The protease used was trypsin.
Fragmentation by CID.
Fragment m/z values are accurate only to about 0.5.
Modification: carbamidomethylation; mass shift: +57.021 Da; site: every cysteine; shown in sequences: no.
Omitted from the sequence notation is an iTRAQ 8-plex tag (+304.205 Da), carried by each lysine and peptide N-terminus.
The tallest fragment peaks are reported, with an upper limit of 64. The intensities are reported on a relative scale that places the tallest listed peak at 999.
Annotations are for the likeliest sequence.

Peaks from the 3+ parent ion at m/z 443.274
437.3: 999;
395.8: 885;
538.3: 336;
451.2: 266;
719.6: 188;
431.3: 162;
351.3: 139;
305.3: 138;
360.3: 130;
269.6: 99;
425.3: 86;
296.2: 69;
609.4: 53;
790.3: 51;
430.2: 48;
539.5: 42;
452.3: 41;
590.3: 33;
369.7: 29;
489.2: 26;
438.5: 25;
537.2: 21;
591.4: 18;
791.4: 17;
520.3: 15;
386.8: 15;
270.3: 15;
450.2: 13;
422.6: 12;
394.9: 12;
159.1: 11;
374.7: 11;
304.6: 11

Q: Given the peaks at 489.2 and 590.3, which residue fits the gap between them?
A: It works out to 101.1, which fits threonine (T) (residue mass 101.0).

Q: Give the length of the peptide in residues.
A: The peptide has 7 residues.

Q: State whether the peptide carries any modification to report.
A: Modifications to report: none.

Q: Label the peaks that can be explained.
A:
m/z 269.6: y2^2
m/z 305.3: y3^2
m/z 351.3: b4-18^2
m/z 360.3: b4^2
m/z 369.7: y4^2
m/z 395.8: b5^2
m/z 430.2: b6-18^2
m/z 437.3: prec-18^3
m/z 451.2: y1
m/z 452.3: y1 isotope
m/z 489.2: b2
m/z 538.3: y2
m/z 590.3: b3
m/z 609.4: y3
m/z 790.3: b5
m/z 791.4: b5 isotope

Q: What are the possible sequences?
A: IATEASK
Assignment confidence: near certain

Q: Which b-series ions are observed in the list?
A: b2, b3, b4 and b5.

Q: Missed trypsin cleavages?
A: Count: 0.